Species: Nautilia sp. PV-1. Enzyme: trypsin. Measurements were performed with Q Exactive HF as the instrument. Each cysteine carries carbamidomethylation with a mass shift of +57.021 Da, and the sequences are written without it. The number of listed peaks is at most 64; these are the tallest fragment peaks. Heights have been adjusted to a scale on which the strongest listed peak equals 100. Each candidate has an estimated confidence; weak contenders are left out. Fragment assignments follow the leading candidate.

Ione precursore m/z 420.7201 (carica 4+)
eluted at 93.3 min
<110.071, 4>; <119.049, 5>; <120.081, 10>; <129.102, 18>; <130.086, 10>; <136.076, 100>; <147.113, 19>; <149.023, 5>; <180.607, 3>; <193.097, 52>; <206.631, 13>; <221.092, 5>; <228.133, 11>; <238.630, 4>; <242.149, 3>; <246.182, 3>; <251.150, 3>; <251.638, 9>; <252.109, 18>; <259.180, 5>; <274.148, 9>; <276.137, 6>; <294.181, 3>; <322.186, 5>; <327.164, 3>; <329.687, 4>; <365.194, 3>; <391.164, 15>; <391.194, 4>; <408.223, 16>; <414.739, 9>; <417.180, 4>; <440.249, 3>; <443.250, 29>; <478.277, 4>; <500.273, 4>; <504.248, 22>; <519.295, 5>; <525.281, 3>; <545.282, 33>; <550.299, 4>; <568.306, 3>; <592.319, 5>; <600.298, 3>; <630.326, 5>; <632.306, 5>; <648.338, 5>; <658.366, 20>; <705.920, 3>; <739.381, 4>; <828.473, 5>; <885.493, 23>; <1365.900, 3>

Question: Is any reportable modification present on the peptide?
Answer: Yes (oxidation on M1).

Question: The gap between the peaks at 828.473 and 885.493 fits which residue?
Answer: Here the gap is 57.020, a match for glycine (G) with its residue mass of 57.021.

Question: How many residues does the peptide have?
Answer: 15 residues in total.

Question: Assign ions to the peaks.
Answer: 147.113 (y1); 294.181 (y2); 408.223 (y3); 545.282 (y4); 658.366 (y5); 329.687 (y5(2+)); 828.473 (y7); 414.739 (y7(2+)); 885.493 (y8); 443.250 (y8(2+)); 276.137 (b2); 391.164 (b3); 504.248 (b4); 632.306 (b6); 129.102 (y1-H2O); 130.086 (y1-NH3); 391.194 (y3-NH3); 327.164 (b3-CH4SO); 440.249 (b4-CH4SO); 568.306 (b6-CH4SO); 193.097 (int. GY-CO); 221.092 (int. GY); 228.133 (int. GGL); 242.149 (int. IAG); 251.150 (int. IH); 252.109 (int. HN); 365.194 (int. IHN); 478.277 (int. LIHN); 110.071 (immonium H); 120.081 (immonium F); 136.076 (immonium Y)

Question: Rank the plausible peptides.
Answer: M[Oxidation]KDIAGYGGLIHNFK [99%]

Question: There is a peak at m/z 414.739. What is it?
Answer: The annotation at m/z 414.739 is y7(2+), which stands for the last 7 residues (GLIHNFK), charge 2+.

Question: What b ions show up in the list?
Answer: b2, b3, b4 and b6.

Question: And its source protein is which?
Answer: Methyl-accepting chemotaxis sensory transducer (NAMH_0824, B9L9B9, Nautilia profundicola), residues 260 to 274.